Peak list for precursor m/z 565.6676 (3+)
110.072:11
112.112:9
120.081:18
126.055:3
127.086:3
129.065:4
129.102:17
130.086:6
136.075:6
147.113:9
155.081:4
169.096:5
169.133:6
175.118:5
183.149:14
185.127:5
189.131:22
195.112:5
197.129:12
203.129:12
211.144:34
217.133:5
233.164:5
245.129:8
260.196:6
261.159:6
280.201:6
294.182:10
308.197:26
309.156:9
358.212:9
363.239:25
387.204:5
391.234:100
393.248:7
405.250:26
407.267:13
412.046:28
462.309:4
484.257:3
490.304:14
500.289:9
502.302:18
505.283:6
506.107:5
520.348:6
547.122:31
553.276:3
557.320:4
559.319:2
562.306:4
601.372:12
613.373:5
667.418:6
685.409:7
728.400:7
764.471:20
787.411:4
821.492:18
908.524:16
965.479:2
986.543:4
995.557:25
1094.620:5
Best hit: [+26.0157]-IAPPPVVSSGPFLFIK
Chance of being right: 90%
PTMs: an acetaldehyde adduct on the N-terminus
Calculated mass: 1693.9807 Da
Cleavages seen: 14 of 15
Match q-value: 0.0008
Source protein: Neuropilin-1 (NRP1, O14786)
Position in protein: 107-122
Species: Homo sapiens
Observed mass: 1693.981 Da
Order not fixed by the main ion series: I1-A2
Labelled peaks:
  112.11 a_1
  120.08 Imm-F
  127.09 GP-28 internal
  129.10 y_1-18
  130.09 y_1-17
  147.11 y_1
  155.08 GP internal
  169.10 AP internal
  169.13 PV-28 internal
  183.15 a_2
  195.11 PP internal
  197.13 PV internal
  211.14 b_2
  217.13 PF-28 internal
  233.16 FL-28 internal
  245.13 PF internal
  260.20 y_2
  261.16 FL internal
  280.20 a_3
  294.18 PPV internal
  308.20 b_3
  358.21 PFL internal
  391.23 PPPV internal
  393.25 PPVV internal
  405.25 b_4
  407.27 y_3
  490.30 PPPVV internal
  502.30 b_5
  505.28 PFLF internal
  520.35 y_4
  601.37 b_6
  667.42 y_5
  764.47 y_6
  821.49 y_7
  908.52 y_8
  995.56 y_9
  1094.62 y_10

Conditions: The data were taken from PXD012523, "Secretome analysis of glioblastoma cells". Organism: Homo sapiens. enzyme=trypsin. The measurements were made on Q Exactive.